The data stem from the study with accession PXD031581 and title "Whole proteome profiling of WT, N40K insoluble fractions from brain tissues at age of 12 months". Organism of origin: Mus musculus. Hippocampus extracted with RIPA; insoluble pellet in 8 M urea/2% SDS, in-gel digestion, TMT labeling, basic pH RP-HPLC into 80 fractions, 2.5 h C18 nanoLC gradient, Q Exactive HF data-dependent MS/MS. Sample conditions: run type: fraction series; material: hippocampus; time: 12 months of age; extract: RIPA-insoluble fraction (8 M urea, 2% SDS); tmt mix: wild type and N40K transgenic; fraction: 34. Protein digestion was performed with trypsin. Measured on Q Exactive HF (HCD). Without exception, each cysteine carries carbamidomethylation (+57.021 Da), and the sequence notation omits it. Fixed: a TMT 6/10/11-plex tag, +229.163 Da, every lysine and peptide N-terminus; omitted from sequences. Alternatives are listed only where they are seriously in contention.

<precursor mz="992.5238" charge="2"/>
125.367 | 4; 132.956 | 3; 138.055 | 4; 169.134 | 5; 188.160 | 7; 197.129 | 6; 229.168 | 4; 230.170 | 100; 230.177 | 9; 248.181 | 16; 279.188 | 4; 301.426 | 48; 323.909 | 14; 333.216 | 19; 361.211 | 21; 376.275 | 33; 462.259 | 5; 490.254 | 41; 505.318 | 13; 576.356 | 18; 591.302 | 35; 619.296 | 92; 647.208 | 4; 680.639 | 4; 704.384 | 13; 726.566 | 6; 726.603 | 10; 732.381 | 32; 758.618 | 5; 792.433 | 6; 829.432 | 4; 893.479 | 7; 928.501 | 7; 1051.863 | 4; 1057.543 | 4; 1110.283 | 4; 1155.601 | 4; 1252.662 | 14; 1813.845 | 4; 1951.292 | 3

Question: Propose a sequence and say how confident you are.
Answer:
1. MEELPVYTSEAEK, very strong

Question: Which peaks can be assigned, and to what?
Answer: 169.13 = int PV-CO, 197.13 = int PV, 230.17 = cleaved tag, 333.22 = a1, 361.21 = b1, 376.28 = y1, 462.26 = a2, 490.25 = b2, 505.32 = y2, 576.36 = y3, 591.30 = a3, 619.30 = b3, 704.38 = a4, 732.38 = b4, 792.43 = y5, 829.43 = b5, 893.48 = y6, 928.50 = b6, 1155.60 = y8, 1252.66 = y9

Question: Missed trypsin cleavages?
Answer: No site was missed.

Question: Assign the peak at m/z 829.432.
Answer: The ion b5 gives the peak at m/z 829.432; it corresponds to the first 5 residues (MEELP), charge 1+.

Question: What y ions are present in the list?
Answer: y1, y2, y3, y5, y6, y8 and y9.

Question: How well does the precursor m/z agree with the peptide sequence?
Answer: m/z (calc) = 992.5211; error = +2.7 ppm.